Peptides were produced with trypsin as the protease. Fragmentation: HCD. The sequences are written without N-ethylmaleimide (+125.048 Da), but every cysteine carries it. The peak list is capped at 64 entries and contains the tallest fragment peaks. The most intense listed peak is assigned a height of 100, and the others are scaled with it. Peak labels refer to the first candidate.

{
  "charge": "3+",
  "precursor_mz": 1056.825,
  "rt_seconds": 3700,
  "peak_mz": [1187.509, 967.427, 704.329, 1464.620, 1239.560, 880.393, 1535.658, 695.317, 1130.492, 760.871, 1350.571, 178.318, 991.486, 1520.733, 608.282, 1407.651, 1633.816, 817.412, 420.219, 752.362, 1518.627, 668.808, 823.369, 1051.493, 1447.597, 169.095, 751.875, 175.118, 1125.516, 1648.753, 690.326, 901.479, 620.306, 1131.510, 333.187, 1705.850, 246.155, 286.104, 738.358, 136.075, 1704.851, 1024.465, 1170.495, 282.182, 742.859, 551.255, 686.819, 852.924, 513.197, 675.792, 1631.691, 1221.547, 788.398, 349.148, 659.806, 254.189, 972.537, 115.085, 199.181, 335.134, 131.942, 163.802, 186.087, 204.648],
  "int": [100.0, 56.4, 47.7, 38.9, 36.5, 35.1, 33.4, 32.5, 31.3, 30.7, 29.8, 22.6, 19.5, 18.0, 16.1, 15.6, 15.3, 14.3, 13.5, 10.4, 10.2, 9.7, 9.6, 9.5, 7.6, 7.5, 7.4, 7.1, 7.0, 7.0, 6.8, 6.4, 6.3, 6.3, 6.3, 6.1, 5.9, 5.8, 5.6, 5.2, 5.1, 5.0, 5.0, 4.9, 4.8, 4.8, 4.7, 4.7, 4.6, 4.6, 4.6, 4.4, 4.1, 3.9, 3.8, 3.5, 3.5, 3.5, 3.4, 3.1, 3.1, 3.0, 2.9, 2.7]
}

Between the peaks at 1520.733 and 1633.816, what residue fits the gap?
The peaks are 113.083 apart, matching leucine or isoleucine (L/I) with residue mass 113.084.

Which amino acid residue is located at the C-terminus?
R, that is, arginine.

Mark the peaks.
y1: 175.118
y2: 246.155
y3: 333.187
y4: 420.219
y5: 551.255
y6: 608.282
y7: 695.317
y8: 823.369
y9: 880.393
y10: 967.427
y11: 1130.492
y12: 1187.509
y13: 1350.571
y13++: 675.792
y14: 1464.620
y15: 1535.658
y16: 1648.753
b11: 1024.465
b12: 1125.516
b13: 1239.560
b14++: 668.808
b15: 1407.651
b15++: 704.329
b16: 1520.733
b16++: 760.871
b17: 1633.816
b17++: 817.412
b18: 1704.851
b18++: 852.924
b20++: 991.486
y12-NH3: 1170.495
y14-NH3: 1447.597
y15-NH3: 1518.627
y16-NH3: 1631.691
b3-H2O: 286.104
b13-H2O: 1221.547
b14-H2O++: 659.806
b16-NH3++: 752.362
internal AP: 169.095
internal AN: 186.087
internal PAL: 282.182
internal NYG: 335.134
internal ANY: 349.148
Y immonium: 136.075
b18 isotope: 1705.850

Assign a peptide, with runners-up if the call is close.
DSTSSAAPHGITNPALIANYGYSGQSGMSSAR, 99%

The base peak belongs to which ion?
The peak at m/z 1187.509 comes from y12, that is, the last 12 residues (GYSGQSGMSSAR), charge 1+.

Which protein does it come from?
FGENESH: predicted gene_8.231 protein (FGENESH: predicted gene_8.231, A0A0K3CJ44, Rhodotorula toruloides), residues 1483 to 1514 (other genes whose proteins hold it: 1).

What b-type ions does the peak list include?
b11, b12, b13, b14, b15, b16, b17, b18 and b20.